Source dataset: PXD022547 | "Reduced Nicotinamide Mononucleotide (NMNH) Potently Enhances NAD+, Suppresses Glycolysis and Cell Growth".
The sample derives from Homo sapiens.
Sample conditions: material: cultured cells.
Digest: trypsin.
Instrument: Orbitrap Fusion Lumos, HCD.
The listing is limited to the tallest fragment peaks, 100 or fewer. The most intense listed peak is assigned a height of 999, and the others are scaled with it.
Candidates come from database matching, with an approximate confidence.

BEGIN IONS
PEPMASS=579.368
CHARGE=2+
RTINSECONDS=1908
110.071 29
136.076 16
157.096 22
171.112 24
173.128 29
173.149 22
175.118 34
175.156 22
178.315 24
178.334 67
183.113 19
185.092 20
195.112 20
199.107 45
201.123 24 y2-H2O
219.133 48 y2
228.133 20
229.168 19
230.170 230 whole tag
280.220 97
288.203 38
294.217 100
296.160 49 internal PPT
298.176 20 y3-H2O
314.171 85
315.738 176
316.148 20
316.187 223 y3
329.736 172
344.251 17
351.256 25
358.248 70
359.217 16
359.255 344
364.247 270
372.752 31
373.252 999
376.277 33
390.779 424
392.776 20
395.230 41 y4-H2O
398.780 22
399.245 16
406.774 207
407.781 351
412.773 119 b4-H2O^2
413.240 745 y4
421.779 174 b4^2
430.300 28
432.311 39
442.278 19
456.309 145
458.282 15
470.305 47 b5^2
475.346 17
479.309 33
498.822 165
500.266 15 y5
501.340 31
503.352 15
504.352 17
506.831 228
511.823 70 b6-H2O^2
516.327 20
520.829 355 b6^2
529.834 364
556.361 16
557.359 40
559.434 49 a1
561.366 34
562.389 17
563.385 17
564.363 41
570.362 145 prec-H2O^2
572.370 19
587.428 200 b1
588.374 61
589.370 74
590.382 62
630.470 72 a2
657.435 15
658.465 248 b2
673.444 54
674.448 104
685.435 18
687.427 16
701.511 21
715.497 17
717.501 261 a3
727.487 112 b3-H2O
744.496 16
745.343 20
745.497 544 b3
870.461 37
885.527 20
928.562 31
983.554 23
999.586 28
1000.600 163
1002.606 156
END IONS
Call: (tmt)-K(tmt)ASPPTV (confident, 99%)
Modifications: a TMT 6/10/11-plex tag on the N-terminus and a TMT 6/10/11-plex tag on K1
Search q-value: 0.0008
Species: Homo sapiens